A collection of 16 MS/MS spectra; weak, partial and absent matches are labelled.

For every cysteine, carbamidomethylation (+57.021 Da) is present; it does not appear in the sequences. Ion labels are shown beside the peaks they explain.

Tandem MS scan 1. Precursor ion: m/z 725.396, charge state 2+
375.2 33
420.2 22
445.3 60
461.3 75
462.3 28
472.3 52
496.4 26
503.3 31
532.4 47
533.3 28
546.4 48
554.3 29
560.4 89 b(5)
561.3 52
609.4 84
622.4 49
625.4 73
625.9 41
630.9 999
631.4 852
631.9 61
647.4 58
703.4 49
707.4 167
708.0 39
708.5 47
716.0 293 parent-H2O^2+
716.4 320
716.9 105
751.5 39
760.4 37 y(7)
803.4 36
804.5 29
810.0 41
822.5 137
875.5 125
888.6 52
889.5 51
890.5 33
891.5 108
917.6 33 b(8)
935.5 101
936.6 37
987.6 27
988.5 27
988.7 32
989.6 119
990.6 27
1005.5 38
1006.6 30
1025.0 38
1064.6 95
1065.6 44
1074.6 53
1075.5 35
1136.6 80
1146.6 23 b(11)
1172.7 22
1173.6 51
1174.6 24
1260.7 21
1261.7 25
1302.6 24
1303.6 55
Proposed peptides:
* AIIYVQ(deam)DLATGQR with an M+1 precursor, less likely, 25%
* AIIYVQDLATGQ(deam)R with an M+1 precursor, less likely, 5%
* something else, more likely than not, 70%

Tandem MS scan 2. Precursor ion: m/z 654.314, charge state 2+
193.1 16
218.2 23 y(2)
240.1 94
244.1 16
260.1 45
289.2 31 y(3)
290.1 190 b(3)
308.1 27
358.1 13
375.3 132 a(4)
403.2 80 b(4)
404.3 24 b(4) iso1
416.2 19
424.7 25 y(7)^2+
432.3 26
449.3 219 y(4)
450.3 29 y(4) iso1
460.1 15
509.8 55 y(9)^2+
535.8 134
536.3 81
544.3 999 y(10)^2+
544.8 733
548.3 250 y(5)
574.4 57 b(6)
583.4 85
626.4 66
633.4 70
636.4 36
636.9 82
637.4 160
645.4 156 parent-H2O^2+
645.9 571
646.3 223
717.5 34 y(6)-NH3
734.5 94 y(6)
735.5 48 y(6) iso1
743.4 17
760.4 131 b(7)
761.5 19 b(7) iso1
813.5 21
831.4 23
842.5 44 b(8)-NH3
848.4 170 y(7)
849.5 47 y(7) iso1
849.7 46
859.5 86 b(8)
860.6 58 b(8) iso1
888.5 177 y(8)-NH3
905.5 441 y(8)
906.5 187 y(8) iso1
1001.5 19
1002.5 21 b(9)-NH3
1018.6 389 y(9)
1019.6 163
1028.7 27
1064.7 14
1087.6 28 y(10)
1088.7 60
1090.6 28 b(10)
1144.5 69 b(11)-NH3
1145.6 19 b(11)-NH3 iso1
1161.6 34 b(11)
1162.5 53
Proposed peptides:
* GYS(-h2o)LGNWVCAAK, highly likely, 90%
Protein: Lysozyme C (LYZ, P00698); Order not fixed by the main ion series: G1-Y2

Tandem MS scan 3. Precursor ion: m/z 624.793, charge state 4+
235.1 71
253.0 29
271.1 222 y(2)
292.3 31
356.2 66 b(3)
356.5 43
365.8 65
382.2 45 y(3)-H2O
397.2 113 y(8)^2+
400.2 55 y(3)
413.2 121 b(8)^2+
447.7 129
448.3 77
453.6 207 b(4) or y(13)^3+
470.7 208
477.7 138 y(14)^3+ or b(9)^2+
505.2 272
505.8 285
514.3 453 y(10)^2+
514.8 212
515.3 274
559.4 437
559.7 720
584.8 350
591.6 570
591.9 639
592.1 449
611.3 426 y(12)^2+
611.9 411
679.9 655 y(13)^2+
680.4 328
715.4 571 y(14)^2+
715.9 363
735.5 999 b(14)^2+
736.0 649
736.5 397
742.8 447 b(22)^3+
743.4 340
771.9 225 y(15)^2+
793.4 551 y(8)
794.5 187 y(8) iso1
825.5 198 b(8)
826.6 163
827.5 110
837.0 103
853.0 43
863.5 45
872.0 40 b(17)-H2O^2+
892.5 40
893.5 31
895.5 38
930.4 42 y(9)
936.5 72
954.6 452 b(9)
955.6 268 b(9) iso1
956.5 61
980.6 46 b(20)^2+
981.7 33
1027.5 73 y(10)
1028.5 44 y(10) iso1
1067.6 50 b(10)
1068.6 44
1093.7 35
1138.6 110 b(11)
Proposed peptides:
* (carb)-GVRPATAEELAHGHPHGAGAHEHD, more likely than not, 70%
* something else, less likely, 30%

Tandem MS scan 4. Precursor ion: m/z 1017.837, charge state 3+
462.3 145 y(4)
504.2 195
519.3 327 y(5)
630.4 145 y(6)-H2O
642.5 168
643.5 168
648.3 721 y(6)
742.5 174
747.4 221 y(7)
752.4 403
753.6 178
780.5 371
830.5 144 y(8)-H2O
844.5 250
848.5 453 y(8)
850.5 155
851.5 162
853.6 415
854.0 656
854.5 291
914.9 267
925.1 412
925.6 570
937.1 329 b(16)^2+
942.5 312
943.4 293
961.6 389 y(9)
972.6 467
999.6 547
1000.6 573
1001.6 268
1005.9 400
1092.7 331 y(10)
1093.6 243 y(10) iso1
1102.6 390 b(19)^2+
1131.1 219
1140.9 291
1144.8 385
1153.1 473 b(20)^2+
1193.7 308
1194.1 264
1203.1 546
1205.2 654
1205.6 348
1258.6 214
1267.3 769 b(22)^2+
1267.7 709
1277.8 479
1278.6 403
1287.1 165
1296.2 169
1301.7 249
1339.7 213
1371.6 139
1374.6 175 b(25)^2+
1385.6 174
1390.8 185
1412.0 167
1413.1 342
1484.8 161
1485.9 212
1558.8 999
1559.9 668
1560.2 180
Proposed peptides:
* YQ(deam)PQLDALRETVESLQSMLTVEGGTER, about even, 40%
* YQPQ(deam)LDALRETVESLQSMLTVEGGTER, less likely, 30%
* YQPQLDALRETVESLQ(deam)SMLTVEGGTER, less likely, 15%
* something else, less likely, 15%
Protein: Uncharacterized protein (BAE27_08040, A0A1E7YMT1)

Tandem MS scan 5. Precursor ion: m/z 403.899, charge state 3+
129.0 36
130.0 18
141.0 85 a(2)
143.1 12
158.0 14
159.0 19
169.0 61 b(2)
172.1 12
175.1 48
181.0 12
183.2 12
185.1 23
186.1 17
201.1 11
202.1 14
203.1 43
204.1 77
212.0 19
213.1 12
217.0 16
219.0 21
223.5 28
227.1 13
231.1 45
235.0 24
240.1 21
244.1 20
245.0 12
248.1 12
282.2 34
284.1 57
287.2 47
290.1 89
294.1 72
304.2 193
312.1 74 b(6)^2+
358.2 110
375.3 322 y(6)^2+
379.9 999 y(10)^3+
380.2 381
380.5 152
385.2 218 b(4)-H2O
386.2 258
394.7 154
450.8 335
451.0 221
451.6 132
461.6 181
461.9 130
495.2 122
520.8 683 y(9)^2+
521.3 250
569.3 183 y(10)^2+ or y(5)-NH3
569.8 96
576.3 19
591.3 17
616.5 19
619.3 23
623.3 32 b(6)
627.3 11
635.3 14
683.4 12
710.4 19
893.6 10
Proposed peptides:
* APFSGYLGIRK with an M+1 precursor, almost certain, 98%
Protein: Efflux transporter periplasmic adaptor subunit (BAE27_10800, A0A1E7YVL3); Order not fixed by the main ion series: F3-G5, L7-K11

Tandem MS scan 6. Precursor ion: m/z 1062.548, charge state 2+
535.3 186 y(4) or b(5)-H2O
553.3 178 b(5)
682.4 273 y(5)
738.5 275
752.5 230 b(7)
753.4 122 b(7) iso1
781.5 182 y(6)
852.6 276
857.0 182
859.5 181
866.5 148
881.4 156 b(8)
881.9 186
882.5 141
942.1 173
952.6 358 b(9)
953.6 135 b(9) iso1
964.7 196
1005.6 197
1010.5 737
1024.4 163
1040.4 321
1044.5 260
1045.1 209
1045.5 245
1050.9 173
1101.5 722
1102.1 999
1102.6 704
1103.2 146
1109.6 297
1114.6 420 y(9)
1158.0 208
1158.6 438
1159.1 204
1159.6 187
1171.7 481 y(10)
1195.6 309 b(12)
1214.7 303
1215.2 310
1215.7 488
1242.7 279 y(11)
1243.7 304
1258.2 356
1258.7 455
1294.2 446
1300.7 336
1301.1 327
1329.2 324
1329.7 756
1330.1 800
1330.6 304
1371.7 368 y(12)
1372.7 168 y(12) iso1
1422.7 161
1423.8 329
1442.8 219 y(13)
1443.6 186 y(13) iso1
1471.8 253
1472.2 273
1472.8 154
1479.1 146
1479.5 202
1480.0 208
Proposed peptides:
* NPLLDQAEAGGEFVFFIQK with an M+1 precursor, almost certain, 99%
Protein: Preprotein translocase subunit TatC (BAE27_00980, A0A1E7YRG2); Order not fixed by the main ion series: N1-D5, G11-E12, F15-K19

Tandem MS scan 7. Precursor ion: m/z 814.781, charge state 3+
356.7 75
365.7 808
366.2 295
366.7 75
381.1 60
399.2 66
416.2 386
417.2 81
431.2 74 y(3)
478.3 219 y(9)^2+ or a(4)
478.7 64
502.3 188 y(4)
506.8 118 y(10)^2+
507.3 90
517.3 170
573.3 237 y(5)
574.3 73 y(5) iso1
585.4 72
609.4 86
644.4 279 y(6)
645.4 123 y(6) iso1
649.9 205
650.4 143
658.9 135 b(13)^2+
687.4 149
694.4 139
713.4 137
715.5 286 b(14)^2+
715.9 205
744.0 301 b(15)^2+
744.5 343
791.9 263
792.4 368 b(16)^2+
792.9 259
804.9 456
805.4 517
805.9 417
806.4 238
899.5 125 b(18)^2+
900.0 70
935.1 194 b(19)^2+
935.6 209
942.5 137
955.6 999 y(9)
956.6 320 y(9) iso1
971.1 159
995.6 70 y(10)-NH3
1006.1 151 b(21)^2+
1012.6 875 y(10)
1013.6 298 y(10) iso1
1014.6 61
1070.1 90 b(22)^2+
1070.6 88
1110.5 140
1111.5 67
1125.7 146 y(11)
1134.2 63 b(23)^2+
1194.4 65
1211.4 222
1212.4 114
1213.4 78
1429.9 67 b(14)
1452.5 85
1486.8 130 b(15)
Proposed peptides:
* LYTQGGRVLGVTALGPDVAAAQQR with an M+1 precursor, highly likely, 90%
Protein: Phosphoribosylamine--glycine ligase (purD, A0A1E7YZX6); Order not fixed by the main ion series: L1-A13, D17-V18

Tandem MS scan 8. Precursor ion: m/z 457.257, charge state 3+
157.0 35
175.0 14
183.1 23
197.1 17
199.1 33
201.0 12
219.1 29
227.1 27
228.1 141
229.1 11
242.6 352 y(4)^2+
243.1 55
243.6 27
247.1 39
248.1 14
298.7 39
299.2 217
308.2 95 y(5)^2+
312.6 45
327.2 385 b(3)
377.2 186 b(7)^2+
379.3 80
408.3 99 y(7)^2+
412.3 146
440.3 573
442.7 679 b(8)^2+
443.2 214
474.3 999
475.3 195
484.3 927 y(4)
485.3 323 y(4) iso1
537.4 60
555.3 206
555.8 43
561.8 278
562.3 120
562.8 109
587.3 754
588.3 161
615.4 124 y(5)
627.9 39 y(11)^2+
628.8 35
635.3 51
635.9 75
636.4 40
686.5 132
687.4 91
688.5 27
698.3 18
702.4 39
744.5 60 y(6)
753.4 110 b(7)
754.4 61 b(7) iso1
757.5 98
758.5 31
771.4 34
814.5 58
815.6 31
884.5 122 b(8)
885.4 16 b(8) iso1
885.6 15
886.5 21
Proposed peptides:
* LGREPAEMPVIR with an M+2 precursor, almost certain, 99%
Protein: Phosphoglycolate phosphatase (BAE27_14740, A0A1E7YIV5); Order not fixed by the main ion series: G2-R3, E4-P5, P9-R12

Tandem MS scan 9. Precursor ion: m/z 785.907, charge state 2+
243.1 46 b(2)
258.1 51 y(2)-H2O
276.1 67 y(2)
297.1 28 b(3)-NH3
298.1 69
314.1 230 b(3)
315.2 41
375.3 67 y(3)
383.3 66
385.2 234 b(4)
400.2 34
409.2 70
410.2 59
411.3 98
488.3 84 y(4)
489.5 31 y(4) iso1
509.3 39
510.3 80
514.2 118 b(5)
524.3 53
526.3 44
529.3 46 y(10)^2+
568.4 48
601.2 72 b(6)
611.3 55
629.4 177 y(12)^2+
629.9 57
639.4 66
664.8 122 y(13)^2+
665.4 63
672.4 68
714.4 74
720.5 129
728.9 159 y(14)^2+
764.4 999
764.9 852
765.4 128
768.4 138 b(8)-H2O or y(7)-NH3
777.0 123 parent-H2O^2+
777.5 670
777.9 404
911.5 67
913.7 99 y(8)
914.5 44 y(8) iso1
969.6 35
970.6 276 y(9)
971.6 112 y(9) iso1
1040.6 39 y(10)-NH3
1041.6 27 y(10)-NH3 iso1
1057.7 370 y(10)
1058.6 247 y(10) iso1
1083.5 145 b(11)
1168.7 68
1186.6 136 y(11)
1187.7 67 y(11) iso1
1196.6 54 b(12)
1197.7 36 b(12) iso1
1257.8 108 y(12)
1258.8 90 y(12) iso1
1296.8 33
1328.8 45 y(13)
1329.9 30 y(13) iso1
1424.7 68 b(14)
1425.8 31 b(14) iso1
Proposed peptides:
* (carb)-AQAAESGKPAEIVEK, highly likely, 90%
Protein: Elongation factor Ts (tsf, A0A1E7YJL2); Order not fixed by the main ion series: K8-E11

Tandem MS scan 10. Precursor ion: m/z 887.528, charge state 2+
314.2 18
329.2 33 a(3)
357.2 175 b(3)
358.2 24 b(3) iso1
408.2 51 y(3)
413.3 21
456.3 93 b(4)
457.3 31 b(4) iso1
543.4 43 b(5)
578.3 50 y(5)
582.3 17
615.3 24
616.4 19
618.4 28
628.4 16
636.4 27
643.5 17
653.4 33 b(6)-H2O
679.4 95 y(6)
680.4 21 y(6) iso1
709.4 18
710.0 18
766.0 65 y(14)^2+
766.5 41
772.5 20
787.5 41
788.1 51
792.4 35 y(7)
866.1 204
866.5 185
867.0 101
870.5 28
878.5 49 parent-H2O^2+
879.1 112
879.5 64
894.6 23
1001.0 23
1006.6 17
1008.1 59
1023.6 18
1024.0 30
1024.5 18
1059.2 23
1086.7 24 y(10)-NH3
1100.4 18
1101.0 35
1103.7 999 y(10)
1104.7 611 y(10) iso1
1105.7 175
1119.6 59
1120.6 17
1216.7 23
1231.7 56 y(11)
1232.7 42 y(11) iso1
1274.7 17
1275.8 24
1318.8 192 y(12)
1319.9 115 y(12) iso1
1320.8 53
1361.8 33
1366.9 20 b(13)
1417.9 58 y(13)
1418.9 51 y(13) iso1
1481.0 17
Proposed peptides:
* (carb)-TVLVSKPITITGINFK, highly likely, 90%
Order not fixed by the main ion series: T1-V2, P7-T9, G12-I13, N14-K16

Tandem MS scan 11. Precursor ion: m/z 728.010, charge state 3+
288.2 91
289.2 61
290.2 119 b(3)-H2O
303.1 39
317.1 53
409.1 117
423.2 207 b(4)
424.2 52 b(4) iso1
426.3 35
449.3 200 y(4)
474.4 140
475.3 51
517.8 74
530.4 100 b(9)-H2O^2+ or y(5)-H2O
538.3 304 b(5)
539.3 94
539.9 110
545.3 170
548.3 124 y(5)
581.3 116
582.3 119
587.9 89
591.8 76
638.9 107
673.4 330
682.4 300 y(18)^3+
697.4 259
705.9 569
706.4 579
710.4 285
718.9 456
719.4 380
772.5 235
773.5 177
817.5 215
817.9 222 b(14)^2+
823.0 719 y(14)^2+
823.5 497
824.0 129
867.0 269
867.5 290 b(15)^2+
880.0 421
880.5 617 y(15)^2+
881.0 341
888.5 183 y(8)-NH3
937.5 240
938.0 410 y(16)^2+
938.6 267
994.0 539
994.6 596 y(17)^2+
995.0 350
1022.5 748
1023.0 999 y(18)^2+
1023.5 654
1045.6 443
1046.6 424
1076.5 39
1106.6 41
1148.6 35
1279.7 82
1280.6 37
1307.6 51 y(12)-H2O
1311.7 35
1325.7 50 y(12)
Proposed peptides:
* HGLDN(deam)YRGYSLGNWVCAAK, about even, 55%
* HGLDNYRGYSLGN(deam)WVCAAK, about even, 40%
Protein: Lysozyme C (LYZ, P00698)

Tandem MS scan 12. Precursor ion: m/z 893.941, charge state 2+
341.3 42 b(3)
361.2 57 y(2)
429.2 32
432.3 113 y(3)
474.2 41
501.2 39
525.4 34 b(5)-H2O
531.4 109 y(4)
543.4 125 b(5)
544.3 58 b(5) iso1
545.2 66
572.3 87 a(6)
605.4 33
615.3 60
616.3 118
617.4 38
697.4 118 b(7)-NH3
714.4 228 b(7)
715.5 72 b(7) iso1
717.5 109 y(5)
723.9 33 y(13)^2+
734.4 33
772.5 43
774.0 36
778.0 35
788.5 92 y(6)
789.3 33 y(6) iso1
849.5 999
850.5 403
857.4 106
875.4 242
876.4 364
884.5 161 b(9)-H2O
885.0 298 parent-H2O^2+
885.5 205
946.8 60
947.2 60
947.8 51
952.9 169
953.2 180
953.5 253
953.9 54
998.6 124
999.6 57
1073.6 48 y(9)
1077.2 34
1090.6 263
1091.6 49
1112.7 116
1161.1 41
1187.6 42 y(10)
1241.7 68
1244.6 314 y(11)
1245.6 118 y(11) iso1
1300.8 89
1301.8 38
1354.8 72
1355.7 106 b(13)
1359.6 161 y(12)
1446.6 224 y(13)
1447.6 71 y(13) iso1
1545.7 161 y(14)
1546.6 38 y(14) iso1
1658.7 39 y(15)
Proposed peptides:
* KIVSDGNGMN(-nh3)AWVAWR, about even, 40%
* KIVSDGN(-nh3)GMNAWVAWR, less likely, 35%
* something else, less likely, 25%

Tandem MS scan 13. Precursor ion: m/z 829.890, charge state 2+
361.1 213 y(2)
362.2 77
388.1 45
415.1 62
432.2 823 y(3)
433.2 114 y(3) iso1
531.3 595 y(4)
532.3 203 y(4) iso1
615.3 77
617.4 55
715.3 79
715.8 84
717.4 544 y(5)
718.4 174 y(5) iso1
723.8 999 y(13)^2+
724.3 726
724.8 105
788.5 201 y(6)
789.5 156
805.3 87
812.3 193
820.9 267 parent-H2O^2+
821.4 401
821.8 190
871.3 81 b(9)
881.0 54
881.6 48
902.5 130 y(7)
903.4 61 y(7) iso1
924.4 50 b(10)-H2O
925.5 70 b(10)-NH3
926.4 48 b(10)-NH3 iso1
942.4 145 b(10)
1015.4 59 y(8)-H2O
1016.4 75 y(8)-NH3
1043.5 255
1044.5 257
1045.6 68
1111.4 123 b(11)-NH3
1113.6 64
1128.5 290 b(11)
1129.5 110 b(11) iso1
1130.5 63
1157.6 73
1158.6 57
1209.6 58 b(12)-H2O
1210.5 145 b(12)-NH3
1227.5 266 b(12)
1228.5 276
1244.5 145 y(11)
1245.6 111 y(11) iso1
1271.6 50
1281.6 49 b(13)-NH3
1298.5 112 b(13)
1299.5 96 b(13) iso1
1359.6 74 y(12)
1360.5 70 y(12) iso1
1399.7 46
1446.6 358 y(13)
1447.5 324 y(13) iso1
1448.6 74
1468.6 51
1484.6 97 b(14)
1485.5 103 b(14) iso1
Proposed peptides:
* IVSDGN(-nh3)GMNAWVAWR, about even, 60%
* something else, about even, 40%

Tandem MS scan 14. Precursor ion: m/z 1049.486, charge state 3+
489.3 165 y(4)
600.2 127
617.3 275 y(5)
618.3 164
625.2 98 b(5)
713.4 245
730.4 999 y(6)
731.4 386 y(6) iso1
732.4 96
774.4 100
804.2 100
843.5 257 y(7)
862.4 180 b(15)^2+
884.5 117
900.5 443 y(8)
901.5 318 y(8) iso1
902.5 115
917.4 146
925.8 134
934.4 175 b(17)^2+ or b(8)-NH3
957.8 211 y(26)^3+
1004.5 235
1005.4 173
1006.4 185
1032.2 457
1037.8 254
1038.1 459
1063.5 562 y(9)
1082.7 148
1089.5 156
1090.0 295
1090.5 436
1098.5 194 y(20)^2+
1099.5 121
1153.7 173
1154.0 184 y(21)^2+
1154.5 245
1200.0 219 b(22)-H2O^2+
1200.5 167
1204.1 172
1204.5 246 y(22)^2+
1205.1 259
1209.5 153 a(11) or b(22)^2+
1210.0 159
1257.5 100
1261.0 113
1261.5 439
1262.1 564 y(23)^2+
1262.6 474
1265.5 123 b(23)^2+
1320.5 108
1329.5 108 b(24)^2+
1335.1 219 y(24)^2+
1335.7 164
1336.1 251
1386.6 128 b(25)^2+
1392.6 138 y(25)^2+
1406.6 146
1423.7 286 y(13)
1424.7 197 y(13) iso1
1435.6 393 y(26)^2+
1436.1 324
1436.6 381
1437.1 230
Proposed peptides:
* FESNFNTQ(-nh3)ATNRNTDGSTDYGILQINSR, less likely, 25%
* FESNFNTQATN(-nh3)RNTDGSTDYGILQINSR, less likely, 25%
* FESNFNTQATNRN(-nh3)TDGSTDYGILQINSR, less likely, 25%
* something else, less likely, 25%

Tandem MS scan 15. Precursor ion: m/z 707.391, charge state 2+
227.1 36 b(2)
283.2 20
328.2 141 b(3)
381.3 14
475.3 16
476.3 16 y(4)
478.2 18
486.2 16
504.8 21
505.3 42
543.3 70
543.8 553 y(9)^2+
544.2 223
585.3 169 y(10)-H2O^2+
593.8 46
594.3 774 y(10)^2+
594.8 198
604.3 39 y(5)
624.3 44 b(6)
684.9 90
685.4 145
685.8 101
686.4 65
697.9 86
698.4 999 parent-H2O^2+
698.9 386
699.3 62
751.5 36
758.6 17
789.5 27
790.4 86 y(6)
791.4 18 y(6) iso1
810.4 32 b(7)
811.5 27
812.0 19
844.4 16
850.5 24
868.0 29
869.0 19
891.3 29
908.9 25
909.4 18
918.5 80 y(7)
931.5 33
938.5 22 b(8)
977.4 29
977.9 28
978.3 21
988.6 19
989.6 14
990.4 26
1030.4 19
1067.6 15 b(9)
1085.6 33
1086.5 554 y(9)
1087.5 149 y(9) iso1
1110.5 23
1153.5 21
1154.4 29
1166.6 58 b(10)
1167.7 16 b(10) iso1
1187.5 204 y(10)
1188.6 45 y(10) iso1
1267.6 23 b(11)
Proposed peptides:
* LLTPAQWQQ(deam)VTK, highly likely, 90%
* LLTPAQWQ(deam)QVTK, less likely, 10%
Order not fixed by the main ion series: P4-A5

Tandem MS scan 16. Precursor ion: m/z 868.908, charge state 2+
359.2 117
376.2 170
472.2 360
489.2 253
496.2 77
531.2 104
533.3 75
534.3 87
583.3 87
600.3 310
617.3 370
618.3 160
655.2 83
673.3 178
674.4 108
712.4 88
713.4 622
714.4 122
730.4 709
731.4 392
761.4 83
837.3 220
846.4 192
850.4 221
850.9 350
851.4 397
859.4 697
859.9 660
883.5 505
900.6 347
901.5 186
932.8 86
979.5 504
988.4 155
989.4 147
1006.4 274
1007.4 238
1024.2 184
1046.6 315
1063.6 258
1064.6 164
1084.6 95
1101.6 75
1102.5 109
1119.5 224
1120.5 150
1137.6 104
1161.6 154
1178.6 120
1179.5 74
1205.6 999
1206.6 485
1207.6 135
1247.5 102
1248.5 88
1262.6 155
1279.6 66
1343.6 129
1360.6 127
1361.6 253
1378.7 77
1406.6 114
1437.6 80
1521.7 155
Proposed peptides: no reliable match

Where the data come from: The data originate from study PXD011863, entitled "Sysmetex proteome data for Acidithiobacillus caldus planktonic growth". The sample derives from Acidithiobacillus caldus. Part of a biomining project studying planktonic and mineral-attached (biofilm) cells of acidophilic bacteria during chalcopyrite bioleaching, alone or in combinations and inoculation orders. This dataset holds proteomes of planktonic Acidithiobacillus caldus cells. Peptides were generated by digestion with trypsin. Mass spectrometer: LTQ Orbitrap Elite. Fragment masses are of low resolution, good to about 0.5 m/z.